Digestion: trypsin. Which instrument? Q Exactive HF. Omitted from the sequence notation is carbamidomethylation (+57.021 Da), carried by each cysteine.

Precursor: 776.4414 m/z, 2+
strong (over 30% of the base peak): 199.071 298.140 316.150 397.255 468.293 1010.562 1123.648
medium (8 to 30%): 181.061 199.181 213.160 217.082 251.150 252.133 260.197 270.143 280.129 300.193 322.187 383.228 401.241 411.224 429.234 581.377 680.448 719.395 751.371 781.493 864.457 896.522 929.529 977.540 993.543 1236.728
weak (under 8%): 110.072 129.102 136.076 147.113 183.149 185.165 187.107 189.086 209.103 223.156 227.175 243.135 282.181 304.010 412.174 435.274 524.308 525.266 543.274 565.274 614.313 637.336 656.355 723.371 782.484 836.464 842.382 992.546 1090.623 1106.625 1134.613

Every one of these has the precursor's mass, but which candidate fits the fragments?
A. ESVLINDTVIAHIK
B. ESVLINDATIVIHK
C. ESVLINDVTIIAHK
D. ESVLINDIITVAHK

Answer: A

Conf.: 0.99
Annotation: 110.072 -> immonium H | 129.102 -> y1-H2O | 147.113 -> y1 | 185.165 -> internal VL-CO | 187.107 -> internal SV | 189.086 -> a2 | 199.071 -> b2-H2O | 199.181 -> internal LI-CO | 209.103 -> internal AH | 213.160 -> internal VL | 217.082 -> b2 | 223.156 -> internal HI-CO | 227.175 -> internal LI | 251.150 -> internal HI | 260.197 -> y2 | 282.181 -> internal SVL-H2O | 298.140 -> b3-H2O | 300.193 -> internal SVL | 316.150 -> b3 | 322.187 -> internal IAH | 397.255 -> y3 | 401.241 -> a4 | 411.224 -> b4-H2O | 429.234 -> b4 | 435.274 -> internal IAHI | 468.293 -> y4 | 524.308 -> b5-H2O | 581.377 -> y5 | 656.355 -> b6 | 680.448 -> y6 | 781.493 -> y7 | 896.522 -> y8 | 992.546 -> y9-H2O | 993.543 -> y9-NH3 | 1010.562 -> y9 | 1106.625 -> y10-NH3 | 1123.648 -> y10 | 1236.728 -> y11